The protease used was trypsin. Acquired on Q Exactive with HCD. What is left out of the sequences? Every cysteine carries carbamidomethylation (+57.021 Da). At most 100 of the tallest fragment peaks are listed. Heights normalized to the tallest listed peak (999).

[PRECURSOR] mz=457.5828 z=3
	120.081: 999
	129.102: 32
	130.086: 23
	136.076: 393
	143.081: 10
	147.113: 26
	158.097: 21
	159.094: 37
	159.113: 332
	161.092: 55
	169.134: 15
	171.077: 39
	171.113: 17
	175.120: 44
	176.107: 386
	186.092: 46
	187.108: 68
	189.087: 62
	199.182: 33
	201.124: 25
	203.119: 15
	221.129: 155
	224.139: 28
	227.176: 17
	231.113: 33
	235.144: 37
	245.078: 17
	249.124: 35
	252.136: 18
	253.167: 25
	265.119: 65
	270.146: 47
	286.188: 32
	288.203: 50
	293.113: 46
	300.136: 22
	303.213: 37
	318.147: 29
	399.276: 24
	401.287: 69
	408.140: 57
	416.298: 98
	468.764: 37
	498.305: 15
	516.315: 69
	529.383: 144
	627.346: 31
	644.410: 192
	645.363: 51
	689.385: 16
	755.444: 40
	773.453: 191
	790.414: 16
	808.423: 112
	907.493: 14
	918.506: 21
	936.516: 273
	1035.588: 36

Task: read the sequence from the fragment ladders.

The 3+ precursor at m/z 457.5828 corresponds to a neutral mass of 1369.727 Da.

In the y series, reading runs from the C-terminus and begins at water plus a proton (19.018):
y1 147.113: +128.095 = K
y2 303.213: +156.100 = R
y3 416.298: +113.085 = L/I
y4 529.383: +113.085 = L/I
y5 644.410: +115.027 = D
y6 773.453: +129.043 = E
y7 936.516: +163.063 = Y
y8 1035.588: +99.072 = V
MH+ minus the last y ion: 335.15 = a gap, left open

Putting the steps together: <335.15>VYEDLLRK. This is not a full sequence. Each L may be isoleucine.

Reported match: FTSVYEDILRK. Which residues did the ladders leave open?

335.15: FTS, 335.148 by calculation
Total: 1369.724 Da calculated, 1369.727 Da from the precursor.

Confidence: very high
Assigned peaks: 120.081: imm(F) | 129.102: y1-H2O+ | 130.086: y1-NH3+ | 136.076: imm(Y) | 147.113: y1+ | 159.113: int(SV-CO) | 161.092: int(TS-CO) | 171.077: int(TS-H2O) | 187.108: int(SV) | 189.087: int(TS) | 199.182: int(IL-CO) | 221.129: a2+ | 227.176: int(IL) | 231.113: b2-H2O+ | 245.078: int(ED) | 249.124: b2+ | 265.119: int(YE-CO) | 286.188: y2-NH3+ | 293.113: int(YE) | 303.213: y2+ | 318.147: b3-H2O+ | 399.276: y3-NH3+ | 408.140: int(YED) | 416.298: y3+ | 468.764: y7++ | 498.305: int(DILR) | 529.383: y4+ | 644.410: y5+ | 755.444: y6-H2O+ | 773.453: y6+ | 918.506: y7-H2O+ | 936.516: y7+ | 1035.588: y8+